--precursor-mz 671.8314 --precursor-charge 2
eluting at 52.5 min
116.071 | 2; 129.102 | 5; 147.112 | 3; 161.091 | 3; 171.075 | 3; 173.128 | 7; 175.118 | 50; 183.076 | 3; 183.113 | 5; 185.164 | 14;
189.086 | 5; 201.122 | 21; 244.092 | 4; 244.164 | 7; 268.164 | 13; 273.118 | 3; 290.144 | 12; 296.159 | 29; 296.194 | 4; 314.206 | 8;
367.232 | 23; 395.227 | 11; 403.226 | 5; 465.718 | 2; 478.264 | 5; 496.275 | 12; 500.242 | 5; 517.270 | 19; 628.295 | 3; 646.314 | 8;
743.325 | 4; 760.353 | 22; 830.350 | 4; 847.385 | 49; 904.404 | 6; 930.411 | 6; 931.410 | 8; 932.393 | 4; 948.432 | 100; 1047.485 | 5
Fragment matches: 175.118: y_1 +R; 290.144: y_2 +D; 403.226: y_3 +L; 517.270: y_4 +N; 646.314: y_5 +E; 760.353: y_6 +N; 847.385: y_7 +S; 948.432: y_8 +T; 183.076: b_2 +[-17.0265]-QA; 296.159: b_3 +L; 395.227: b_4 +V; 496.275: b_5 +T; 273.118: y_2-NH3; 500.242: y_4-NH3; 743.325: y_6-NH3; 931.410: y_8-NH3; 465.718: y_8-H2O 2+; 478.264: b_5-H2O; 268.164: a_3; 367.232: a_4; 161.091: TS-CO internal; 171.075: TS-H2O internal; 173.128: VT-CO internal; 183.113: VT-H2O internal; 189.086: TS internal; 201.122: VT internal; 244.092: NE internal; 296.194: LVT-H2O internal; 314.206: LVT internal
Matches:
1. [-17.0265]-QALVTSNENLDR: 99%
PTMs: cyclisation to pyroglutamate on the N-terminus | Chemical formula: C55H91N17O22 | Precursor error: -3.1 ppm | Cleavages seen: 10 of 11 | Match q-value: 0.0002 | Protein: OmpA-like domain-containing protein (NITMOv2_2507, A0A0K2GD97) | Protein positions: 80-91 | Organism: Nitrospira moscoviensis | Observed mass: 1341.648 Da | Residues the ladder does not order: Q1-A2

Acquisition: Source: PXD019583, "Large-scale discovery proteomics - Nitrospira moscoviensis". The sample comes from Nitrospira moscoviensis. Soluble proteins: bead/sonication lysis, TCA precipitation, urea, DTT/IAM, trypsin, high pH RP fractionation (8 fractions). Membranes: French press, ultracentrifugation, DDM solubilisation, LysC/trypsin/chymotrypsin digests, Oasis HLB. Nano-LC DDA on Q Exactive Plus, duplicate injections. Conditions of this sample: run type: fraction series; strain: M-1; genome: NZ_CP011801.1; material: cells; medium: NOB mineral salts medium with nitrite; setting: membrane bioreactor, steady state; extract: soluble protein fraction, high pH reversed-phase fractionated; fraction: high pH fraction 2. Cleaved with trypsin.